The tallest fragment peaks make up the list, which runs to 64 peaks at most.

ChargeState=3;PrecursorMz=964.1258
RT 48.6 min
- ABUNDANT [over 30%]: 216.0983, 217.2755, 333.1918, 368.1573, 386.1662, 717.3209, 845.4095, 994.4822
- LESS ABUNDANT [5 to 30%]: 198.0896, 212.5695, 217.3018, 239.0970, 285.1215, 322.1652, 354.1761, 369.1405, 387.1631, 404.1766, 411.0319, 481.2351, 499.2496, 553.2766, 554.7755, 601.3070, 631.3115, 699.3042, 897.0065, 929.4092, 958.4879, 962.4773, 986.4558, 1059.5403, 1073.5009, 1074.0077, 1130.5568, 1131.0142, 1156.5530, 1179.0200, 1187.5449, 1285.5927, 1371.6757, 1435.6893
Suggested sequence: NTSTINNGTPQQAQSM(ox)AATIKPGDDWK
Confidence: confident
Modifications: oxidation on M16; Monoisotopic mass: 2889.3563 Da; Precursor mass error: -0.3 ppm; Bonds covered: 13 of 26; Species: Mus musculus; Observed mass: 2889.356 Da; Order not fixed by the main ion series: N1-T2, S3-T4, G8-T9, P10-Q14, S15-M16, P22-D25, W26-K27
Peak assignments:
- y2, 333.1918
- y6, 717.3209
- y7, 845.4095
- y8, 958.4879
- y9, 1059.5403
- y11++, 601.3070
- y13, 1435.6893
- y18++, 994.4822
- y20++, 1073.5009
- y21++, 1130.5568
- y22++, 1187.5449
- b2, 216.0983
- b4, 404.1766
- b6, 631.3115
- y6-H2O, 699.3042
- y18-CH4SO++, 962.4773
- b2-H2O, 198.0896
- b3-H2O, 285.1215
- b4-H2O, 386.1662
- b5-H2O, 499.2496
- internal PQQ, 354.1761
- internal NNGT, 387.1631
- y20++ isotope, 1074.0077

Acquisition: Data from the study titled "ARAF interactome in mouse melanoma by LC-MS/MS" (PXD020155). Taxon: Mus musculus. Conditions of this sample: strain: NRAS-mutated mouse melanoma cells; material: cultured melanoma cells; medium: HAM F-12 with 10% fetal bovine serum; extract: anti-ARAF immunoprecipitation, on-bead tryptic digest. Proteolytic enzyme: trypsin. Fragmentation by HCD; spectra measured on Q Exactive HF-X.